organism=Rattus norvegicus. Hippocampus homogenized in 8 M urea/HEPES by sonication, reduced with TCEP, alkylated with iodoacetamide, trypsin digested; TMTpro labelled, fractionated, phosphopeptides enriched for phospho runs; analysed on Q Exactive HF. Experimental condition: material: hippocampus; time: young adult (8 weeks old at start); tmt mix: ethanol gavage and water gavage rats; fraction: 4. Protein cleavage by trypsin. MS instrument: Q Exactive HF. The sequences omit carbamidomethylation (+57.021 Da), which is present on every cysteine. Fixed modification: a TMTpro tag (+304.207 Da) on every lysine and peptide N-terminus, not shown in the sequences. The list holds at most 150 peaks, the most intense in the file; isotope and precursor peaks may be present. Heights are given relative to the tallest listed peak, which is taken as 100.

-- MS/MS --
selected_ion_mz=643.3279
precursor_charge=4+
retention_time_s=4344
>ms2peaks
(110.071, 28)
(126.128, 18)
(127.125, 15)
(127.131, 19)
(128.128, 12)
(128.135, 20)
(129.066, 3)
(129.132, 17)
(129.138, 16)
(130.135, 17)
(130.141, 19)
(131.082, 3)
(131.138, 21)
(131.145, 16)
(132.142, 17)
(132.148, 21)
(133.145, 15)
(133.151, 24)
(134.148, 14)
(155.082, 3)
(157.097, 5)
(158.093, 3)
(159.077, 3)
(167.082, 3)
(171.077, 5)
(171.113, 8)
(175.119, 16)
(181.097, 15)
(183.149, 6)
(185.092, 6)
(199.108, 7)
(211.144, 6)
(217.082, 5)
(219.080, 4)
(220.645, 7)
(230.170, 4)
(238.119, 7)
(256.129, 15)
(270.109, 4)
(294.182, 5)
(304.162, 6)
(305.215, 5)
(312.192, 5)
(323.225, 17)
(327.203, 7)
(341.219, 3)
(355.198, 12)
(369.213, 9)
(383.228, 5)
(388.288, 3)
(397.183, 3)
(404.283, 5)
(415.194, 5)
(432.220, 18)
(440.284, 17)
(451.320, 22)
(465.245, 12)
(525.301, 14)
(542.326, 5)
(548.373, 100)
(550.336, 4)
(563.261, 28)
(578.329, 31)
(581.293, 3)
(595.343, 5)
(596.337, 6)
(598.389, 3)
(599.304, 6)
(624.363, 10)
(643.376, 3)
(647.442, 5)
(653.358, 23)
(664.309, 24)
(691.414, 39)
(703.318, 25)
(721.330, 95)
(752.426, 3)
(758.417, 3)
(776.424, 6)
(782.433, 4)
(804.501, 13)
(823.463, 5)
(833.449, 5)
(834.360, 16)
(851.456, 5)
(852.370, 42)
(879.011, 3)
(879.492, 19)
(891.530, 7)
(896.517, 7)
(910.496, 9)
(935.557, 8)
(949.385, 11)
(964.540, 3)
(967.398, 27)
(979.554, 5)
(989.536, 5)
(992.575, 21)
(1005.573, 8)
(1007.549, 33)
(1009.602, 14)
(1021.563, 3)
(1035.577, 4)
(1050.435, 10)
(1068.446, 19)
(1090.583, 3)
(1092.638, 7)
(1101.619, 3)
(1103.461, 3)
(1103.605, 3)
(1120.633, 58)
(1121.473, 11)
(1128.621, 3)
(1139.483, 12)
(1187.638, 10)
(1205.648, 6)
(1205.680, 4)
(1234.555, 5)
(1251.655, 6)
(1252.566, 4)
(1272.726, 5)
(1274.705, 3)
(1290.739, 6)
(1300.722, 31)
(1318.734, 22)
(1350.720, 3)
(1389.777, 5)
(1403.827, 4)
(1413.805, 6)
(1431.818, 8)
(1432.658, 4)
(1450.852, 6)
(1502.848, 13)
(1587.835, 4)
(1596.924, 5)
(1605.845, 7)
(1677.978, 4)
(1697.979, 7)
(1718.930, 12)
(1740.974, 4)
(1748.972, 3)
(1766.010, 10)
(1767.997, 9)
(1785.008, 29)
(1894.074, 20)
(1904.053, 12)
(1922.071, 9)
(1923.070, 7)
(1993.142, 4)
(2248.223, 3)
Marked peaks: reporter 126.128 | reporter 127.125 | reporter 127.131 | reporter 128.128 | reporter 128.135 | reporter 129.132 | reporter 129.138 | reporter 130.135 | reporter 130.141 | int SA-28 131.082 | reporter 131.138 | reporter 131.145 | reporter 132.142 | reporter 132.148 | reporter 133.145 | reporter 133.151 | reporter 134.148 | int VG 157.097 | y1-17 158.093 | int SA 159.077 | int PS-18 167.082 | int AV 171.113 | y1 175.119 | int PT-18 181.097 | int PS 185.092 | int PT 199.108 | int TD 217.082 | int PSA-18 238.119 | int PSA 256.129 | int PTL-18 294.182 | y2 304.162 | cleaved tag 305.215 | int PTL 312.192 | int PSAV 355.198 | int PTLA 383.228 | y3-17 415.194 | y3 432.220 | y4 563.261 | int PTLATD 599.304 | y5 664.309 | y6-18 703.318 | y6 721.330 | y7-18 834.360 | y7 852.370 | y8-18 949.385 | y8 967.398 | b7 992.575 | y9-18 1050.435 | y9 1068.446 | a8 1092.638 | b8-17 1103.605 | b8 1120.633 | y10-18 1121.473 | y10 1139.483 | y11-18 1234.555 | y11 1252.566 | a10 1290.739 | b10-18 1300.722 | b10 1318.734 | a11 1403.827 | b11-18 1413.805 | b11 1431.818 | y13-18 1432.658 | b12 1502.848 | b14 1718.930
Putative IDs: {"IPSAVGYQPTLATDMGTMQER": "firm"}
Theoretical neutral mass: 2569.2841 Da | Precursor mass error: -0.6 ppm | Explained intensity: 55% | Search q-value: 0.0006 | Residues whose order the peaks leave open: I1-Y7, P9-T10